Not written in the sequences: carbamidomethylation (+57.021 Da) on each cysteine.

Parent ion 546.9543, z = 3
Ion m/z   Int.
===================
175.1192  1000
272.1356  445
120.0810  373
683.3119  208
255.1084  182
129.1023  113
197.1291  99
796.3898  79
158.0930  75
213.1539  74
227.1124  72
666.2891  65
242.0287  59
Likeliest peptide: RDPQADLFLHRDR - 0.90
Mods: none
Theoretical neutral mass: 1637.8386 Da
Matched intensity: 85%
Bonds covered: 4 of 12
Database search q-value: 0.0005
Observed mass: 1637.841 Da
Stretches of unproven order: R1-D2, P3-D6, F8-D12
Peak identities: 175.1192 (y(1)), 272.1356 (b(2)), 683.3119 (b(6)), 796.3898 (b(7)), 158.0930 (y(1)-NH3), 255.1084 (b(2)-NH3), 666.2891 (b(6)-NH3), 120.0810 (F immonium)

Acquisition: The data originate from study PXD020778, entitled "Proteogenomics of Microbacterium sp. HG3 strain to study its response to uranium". The sample under study is from Microbacterium sp. Recorded for this sample: strain: HG3. Digested with trypsin. Note that the instrument was Q Exactive HF.